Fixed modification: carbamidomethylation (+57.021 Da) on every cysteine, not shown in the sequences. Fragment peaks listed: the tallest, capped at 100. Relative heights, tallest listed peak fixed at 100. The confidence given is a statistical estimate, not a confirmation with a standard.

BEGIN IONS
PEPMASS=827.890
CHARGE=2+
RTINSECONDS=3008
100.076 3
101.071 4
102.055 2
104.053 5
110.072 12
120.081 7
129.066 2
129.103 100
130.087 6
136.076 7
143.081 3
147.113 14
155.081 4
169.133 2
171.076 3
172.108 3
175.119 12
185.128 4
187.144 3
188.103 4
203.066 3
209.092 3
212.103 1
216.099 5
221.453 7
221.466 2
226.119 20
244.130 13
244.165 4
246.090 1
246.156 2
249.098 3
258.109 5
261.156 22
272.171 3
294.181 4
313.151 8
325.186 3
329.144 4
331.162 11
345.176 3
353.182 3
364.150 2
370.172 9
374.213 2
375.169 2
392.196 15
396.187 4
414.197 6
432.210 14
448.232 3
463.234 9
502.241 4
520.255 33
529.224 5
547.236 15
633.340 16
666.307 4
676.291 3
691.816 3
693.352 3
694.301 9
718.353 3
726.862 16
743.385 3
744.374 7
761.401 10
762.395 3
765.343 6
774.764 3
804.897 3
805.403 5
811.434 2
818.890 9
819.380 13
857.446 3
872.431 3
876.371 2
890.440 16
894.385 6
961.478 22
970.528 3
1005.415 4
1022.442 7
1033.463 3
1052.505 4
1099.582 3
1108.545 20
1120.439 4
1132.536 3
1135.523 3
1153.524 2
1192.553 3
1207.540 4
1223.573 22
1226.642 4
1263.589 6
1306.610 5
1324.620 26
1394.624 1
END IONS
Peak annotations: 147.113: y1; 261.156: y2; 392.196: y3; 463.234: y4; 520.255: y5; 633.340: y6; 761.401: y7; 890.440: y8; 961.478: y9; 1108.545: y10; 1223.573: y11; 1324.620: y12; 726.862: y13^2; 203.066: b2; 331.162: b3; 432.210: b4; 547.236: b5; 694.301: b6; 765.343: b7; 894.385: b8; 1022.442: b9; 1135.523: b10; 1192.553: b11; 1263.589: b12; 1394.624: b13; 129.103: y1-18; 130.087: y1-17; 244.130: y2-17; 375.169: y3-17; 744.374: y7-17; 872.431: y8-18; 1306.610: y12-18; 718.353: y13-17^2; 313.151: b3-18; 414.197: b4-18; 529.224: b5-18; 676.291: b6-18; 876.371: b8-18; 1005.415: b9-17; 666.307: a6; 818.890: parent-18^2; 819.380: parent-17^2; 129.066: GA internal; 246.090: MN internal; 258.109: EQ internal; 329.144: AEQ internal; 345.176: DKT internal; 364.150: TDF internal; 101.071: imm(Q); 102.055: imm(E); 104.053: imm(M); 120.081: imm(F)
Sequences that fit: {"SDKTDFAEQLGAMNK": 0.99}
Modified residues: none
Monoisotopic mass: 1653.7668 Da
Matched intensity: 74%
Protein match: Nesprin-1 (SYNE1, Q8NF91)
Protein positions: 6987-7001
Species: Homo sapiens
Neutral mass: 1653.765 Da
Order not shown by the fragments: S1-D2

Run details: Origin (species): Homo sapiens. Proteins were proteolysed with trypsin. MS2 fragmentation method: HCD.